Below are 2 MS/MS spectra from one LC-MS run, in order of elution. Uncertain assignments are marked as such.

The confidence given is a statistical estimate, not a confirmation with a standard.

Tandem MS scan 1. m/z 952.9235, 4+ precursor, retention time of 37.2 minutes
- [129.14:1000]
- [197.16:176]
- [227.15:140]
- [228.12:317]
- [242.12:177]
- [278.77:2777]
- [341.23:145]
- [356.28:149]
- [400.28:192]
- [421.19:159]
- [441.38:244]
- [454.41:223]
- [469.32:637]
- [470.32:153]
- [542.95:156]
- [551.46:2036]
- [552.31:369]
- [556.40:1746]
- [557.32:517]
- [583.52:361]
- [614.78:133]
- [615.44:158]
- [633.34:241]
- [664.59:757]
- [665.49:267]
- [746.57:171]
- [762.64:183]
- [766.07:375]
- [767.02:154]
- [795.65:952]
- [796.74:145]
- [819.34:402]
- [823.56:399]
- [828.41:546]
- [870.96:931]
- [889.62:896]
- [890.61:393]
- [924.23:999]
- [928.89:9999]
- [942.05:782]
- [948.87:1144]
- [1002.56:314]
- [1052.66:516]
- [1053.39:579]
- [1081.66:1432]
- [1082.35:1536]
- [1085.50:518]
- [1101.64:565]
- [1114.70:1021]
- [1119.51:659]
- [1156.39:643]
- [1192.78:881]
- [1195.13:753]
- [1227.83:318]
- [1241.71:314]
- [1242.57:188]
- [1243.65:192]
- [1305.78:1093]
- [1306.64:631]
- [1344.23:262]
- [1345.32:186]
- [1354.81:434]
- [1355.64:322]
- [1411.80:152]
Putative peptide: KVQIPVSHPDPEPVS[Phospho]DNEDDSYDEEVHDPRAGR (highly likely)
Mods: phosphorylation on S15 | Molecular formula: C157H239N46O63P | Error: -0.0 ppm
Peaks accounted for: y5 (556.40) | y5++ (278.77) | y8++ (454.41) | y10++ (583.52) | y13++ (766.07) | y14++ (823.56) | y17++ (1002.56) | y21++ (1241.71) | y23++ (1354.81) | y32+++ (1227.83) | b2 (228.12) | b3 (356.28) | b4 (469.32) | b8 (889.62) | b10 (1101.64) | b10++ (551.46) | b12++ (664.59) | b28-H3PO4+++ (1052.66) | y21-H3PO4+++ or y20+++ (795.65) | y23-H3PO4+++ or y22+++ (870.96) | y21-H3PO4++ or y20++ (1192.78) | y23-H3PO4++ or y22++ (1305.78) | precursor-H3PO4++++ (928.89) | precursor-H2O++++ (948.87) | b4 isotope (470.32) | y5 isotope (557.32) | b8 isotope (890.61)

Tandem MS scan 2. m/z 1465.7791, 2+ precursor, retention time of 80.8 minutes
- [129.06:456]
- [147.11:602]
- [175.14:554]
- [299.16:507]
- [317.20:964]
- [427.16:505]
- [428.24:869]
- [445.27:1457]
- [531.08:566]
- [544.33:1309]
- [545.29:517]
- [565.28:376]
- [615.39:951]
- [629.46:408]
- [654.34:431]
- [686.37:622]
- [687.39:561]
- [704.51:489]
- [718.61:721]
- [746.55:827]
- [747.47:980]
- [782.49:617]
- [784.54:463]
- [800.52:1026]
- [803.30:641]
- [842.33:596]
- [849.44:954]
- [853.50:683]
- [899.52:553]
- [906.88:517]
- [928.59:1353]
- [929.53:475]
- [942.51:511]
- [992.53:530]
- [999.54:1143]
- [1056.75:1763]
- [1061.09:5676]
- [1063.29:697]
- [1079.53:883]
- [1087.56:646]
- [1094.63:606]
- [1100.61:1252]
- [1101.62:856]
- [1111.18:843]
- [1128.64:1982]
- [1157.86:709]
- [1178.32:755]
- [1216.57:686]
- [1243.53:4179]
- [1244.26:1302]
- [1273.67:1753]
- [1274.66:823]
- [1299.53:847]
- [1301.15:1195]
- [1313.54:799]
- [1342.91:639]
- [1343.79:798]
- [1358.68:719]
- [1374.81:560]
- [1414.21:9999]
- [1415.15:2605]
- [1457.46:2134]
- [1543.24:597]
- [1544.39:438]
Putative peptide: SLEDALNRTSSVTLQ[Deamidated]TITAQNAAVQAVK (more likely than not) / SLEDALNRTSSVTLQTITAQNAAVQAVK via the M+1 peak (less likely)
Deamidation and a 13C precursor both add about 1 Da.
Peaks accounted for for the leading candidate: y1 (147.11) | y3 (317.20) | y5 (544.33) | y6 (615.39) | y7 (686.37) | y8 (800.52) | y9 (928.59) | y10 (999.54) | y11 (1100.61) | y21++ (1094.63) | y25++ (1301.15) | b6 (629.46) | b8 (899.52) | b10 (1087.56) | b12 (1273.67) | b13 (1374.81) | y1-H2O (129.06) | y3-H2O (299.16) | y4-NH3 (428.24) | y8-H2O (782.49) | b4-H2O (427.16) | y4 or b4 (445.27) | y24++ or b24++ (1243.53) | y5 isotope (545.29) | y9 isotope (929.53) | y11 isotope (1101.62) | b12 isotope (1274.66)

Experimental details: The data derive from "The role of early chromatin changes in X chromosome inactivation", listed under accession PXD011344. The analysed material came from Mus musculus. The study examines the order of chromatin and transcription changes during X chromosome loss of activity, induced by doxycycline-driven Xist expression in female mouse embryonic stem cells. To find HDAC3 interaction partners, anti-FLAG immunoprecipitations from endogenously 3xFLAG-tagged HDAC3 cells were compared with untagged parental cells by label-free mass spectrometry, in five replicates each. Experimental condition: strain: TX1072 female embryonic stem cell line or derived clone; material: embryonic stem cell nuclear extract; extract: anti-FLAG immunoprecipitation, on-bead digest. Protease for the digest: trypsin. Instrument: Orbitrap Fusion, HCD. Expect fragment mass errors of up to 0.5 m/z.